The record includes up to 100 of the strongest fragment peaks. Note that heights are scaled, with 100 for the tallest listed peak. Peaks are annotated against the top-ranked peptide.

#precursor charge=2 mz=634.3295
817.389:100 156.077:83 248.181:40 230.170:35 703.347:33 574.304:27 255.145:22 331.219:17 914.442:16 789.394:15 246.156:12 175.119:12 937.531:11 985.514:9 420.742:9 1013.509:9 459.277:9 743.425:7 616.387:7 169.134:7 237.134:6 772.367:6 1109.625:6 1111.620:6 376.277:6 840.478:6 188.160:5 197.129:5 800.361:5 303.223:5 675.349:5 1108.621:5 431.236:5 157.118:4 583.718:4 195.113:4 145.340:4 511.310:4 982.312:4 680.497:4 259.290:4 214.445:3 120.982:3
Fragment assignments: 156.08: y1 | 255.15: y2 | 331.22: b1 | 459.28: b2 | 574.30: b3 | 703.35: b4 | 817.39: b5 | 914.44: b6 | 1013.51: b7 | 237.13: y2-H2O | 800.36: b5-NH3 | 303.22: a1 | 675.35: a4 | 789.39: a5 | 985.51: a7 | 169.13: PV-CO internal | 197.13: PV internal | 230.17: whole tag
Proposed sequence: (+229.16)-TQDENPVVH
Match probability: 0.99
Molecular formula: C51[13C]4H87N14[15N]O19; Precursor mass error: +2.9 ppm; Cleavages seen: 8 of 8; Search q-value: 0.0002; Organism: Mus musculus

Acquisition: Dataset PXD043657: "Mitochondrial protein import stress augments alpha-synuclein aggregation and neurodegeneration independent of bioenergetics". The sample under study is from Mus musculus. Conditions of this sample: material: spinal cord, Triton X-100 insoluble fraction; extract: 0.5% Triton X-100 insoluble fraction. Cleavage enzyme: trypsin. The instrument used was Orbitrap Fusion Lumos.